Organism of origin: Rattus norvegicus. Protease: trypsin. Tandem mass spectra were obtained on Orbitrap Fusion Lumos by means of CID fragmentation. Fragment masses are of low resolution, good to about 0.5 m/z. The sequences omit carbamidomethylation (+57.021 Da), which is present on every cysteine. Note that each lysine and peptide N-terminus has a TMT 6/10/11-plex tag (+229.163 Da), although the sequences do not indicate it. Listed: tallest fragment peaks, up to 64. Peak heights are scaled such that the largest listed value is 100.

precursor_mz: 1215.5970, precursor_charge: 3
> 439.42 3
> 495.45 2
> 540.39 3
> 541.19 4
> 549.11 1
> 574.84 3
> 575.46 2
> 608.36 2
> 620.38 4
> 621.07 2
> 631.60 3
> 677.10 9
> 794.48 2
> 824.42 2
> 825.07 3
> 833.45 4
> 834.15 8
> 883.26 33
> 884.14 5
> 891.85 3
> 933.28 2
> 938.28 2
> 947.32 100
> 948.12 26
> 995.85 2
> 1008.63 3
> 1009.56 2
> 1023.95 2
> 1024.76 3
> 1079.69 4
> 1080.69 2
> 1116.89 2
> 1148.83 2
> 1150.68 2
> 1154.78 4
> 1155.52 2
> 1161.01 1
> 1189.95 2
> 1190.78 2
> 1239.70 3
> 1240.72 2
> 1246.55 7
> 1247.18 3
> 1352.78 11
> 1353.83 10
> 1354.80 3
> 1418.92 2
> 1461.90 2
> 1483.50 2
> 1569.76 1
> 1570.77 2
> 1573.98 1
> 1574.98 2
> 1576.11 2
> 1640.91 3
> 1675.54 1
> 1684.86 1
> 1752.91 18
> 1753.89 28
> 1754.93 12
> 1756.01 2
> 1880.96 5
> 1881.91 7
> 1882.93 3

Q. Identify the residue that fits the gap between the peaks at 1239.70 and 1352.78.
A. Gap: 113.08 | Match: leucine or isoleucine (L/I) | Residue mass: 113.08

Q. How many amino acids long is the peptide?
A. The peptide is 31 residues long.

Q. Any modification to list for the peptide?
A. No reportable modification.

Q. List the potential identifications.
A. GHALGETLACLPSEVQPGPSFLSQEEWESLF
Estimated probability: 99%

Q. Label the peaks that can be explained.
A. 1752.91 = y15, 1880.96 = y16, 794.48 = b6, 1008.63 = b8, 1079.69 = b9, 540.39 = b9²⁺, 1239.70 = b10, 620.38 = b10²⁺, 1352.78 = b11, 677.10 = b11²⁺, 833.45 = b14²⁺, 883.26 = b15²⁺, 947.32 = b16²⁺, 995.85 = b17²⁺, 1189.95 = b21²⁺, 1009.56 = b8 isotope, 1080.69 = b9 isotope, 1240.72 = b10 isotope, 1881.91 = y16 isotope

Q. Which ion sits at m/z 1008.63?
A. That's b8 at m/z 1008.63, in other words the first 8 residues (GHALGETL), charge 1+.

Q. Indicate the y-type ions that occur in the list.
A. y15 and y16.